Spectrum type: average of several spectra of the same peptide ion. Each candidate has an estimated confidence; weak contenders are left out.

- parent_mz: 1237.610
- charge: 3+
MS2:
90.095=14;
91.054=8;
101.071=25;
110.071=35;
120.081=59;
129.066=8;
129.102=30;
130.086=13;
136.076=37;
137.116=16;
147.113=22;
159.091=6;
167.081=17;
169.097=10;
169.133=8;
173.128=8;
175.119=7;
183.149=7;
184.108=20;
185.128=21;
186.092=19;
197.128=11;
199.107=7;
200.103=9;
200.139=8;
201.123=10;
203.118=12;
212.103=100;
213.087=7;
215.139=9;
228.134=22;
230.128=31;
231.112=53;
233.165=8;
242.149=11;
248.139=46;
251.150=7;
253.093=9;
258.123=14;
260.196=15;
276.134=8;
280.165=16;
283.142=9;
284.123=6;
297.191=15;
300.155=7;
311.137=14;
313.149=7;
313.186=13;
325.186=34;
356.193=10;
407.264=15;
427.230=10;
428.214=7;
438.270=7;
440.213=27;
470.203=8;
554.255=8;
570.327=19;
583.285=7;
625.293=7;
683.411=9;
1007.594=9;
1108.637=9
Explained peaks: a(1) = 101.07, Imm-H = 110.07, Imm-F = 120.08, y(1)-H2O = 129.10, y(1)-NH3 = 130.09, Imm-Y = 136.08, y(1) = 147.11, a(2) = 248.14, b(2)-H2O = 258.12, y(2) = 260.20, b(2) = 276.13, int(ELG) = 300.16, int(TPN) = 313.15, int(PNI) = 325.19, y(3) = 407.26, int(PNIL) = 438.27, int(PNID) = 440.21, b(4)-NH3 = 470.20, y(4) = 570.33, b(5)-NH3 = 583.29, y(5) = 683.41, y(8) = 1007.59, y(9) = 1108.64
Sequence: QFPNIDN[Deamidated]AYM[Oxidation]ELGTNRADAVLHDTPNILYFIK (35%); or QFPN[Deamidated]IDNAYM[Oxidation]ELGTNRADAVLHDTPNILYFIK (30%); or QFPNIDNAYM[Oxidation]ELGTN[Deamidated]RADAVLHDTPNILYFIK (25%)
The fragments leave the site open.

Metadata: Sample source (organism): Escherichia coli. Note that fragmentation was by HCD.